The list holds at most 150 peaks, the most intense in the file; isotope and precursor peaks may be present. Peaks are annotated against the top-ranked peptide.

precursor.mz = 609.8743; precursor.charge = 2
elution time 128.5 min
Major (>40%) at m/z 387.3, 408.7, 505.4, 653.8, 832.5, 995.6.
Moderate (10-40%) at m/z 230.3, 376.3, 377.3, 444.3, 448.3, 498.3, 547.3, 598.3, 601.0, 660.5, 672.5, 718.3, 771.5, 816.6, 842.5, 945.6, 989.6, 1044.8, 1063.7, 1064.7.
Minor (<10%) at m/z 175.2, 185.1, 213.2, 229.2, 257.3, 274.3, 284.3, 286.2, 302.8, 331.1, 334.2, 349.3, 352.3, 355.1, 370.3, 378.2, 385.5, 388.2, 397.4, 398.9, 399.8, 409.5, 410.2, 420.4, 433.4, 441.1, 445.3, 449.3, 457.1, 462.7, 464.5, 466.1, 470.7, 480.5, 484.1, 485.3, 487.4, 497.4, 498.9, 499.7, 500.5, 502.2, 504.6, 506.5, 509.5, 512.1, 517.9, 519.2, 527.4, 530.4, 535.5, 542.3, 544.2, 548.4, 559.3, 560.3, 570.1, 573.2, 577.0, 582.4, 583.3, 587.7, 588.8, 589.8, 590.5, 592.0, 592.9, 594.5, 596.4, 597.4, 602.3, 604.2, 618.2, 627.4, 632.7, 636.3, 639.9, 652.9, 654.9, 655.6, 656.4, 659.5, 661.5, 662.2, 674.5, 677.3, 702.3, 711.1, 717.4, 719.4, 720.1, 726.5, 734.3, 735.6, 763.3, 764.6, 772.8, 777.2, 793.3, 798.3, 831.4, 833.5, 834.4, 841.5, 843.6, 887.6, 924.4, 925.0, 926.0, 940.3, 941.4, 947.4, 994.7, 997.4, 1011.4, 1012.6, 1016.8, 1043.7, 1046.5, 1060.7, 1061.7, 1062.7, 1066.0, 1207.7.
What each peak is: y1 at 175.2, y3 at 387.3, y5 at 559.3, y6 at 672.5, y7 at 771.5, y8 at 842.5, b1 at 377.3, b2 at 448.3, b3 at 547.3, b4 at 660.5, b5 at 717.4, b6 at 832.5, b7 at 945.6, y2-17 at 257.3, y3-17 at 370.3, y5-17 at 542.3, a1 at 349.3, p-18^2 at 601.0, b1 isotope at 378.2, y3 isotope at 388.2, b2 isotope at 449.3, b3 isotope at 548.4, y5 isotope at 560.3, b4 isotope at 661.5, b6 isotope at 833.5, y8 isotope at 843.6
Matches:
- (tmt)-FAVLGDLVR (near certain, 99%)
PTMs: a TMT 6/10/11-plex tag on the N-terminus
Molecular formula: C54[13C]4H96N13[15N]O14
Theoretical neutral mass: 1217.7335 Da
Precursor mass error: +0.5 ppm
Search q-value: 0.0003
Protein match: F-box domain-containing protein (PAPYR_3678, A0ABQ8URD8)
Protein's organism: Paratrimastix pyriformis
Neutral mass: 1217.734 Da

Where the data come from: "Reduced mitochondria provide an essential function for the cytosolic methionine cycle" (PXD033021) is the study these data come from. The sample derives from Paratrimastix pyriformis. Experimental condition: material: cells; tmt channels: differential centrifugation subcellular fractions (LOPIT). Cleavage enzyme: trypsin. Fragmentation: CID; instrument: Orbitrap Fusion. Fragment tolerance: 0.5 m/z.